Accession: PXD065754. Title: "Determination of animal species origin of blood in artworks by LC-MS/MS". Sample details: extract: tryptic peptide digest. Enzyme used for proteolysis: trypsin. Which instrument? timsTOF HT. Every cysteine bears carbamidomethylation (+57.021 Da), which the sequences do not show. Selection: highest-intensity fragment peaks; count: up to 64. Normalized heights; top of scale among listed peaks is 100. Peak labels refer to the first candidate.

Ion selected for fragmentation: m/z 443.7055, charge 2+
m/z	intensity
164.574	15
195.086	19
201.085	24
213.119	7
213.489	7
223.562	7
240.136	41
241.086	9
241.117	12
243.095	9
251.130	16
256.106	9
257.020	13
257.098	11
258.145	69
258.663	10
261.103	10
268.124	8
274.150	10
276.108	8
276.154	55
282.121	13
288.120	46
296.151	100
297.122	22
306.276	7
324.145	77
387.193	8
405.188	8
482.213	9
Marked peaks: 201.09 -> internal AE, 258.15 -> y2-18, 276.15 -> y2, 288.12 -> internal SAE, 296.15 -> a2, 297.12 -> b5-18^2+, 324.15 -> b2, 387.19 -> y3-18, 482.21 -> b4
Possible peptides: {"HWSAEEK": "85%"}
Modifications: none
Calculated monoisotopic mass: 885.3981 Da
Matched intensity: 62%
Specificity: one end was not made by the enzyme
Order taken from the database: H1-W2, S3-A4, E6-K7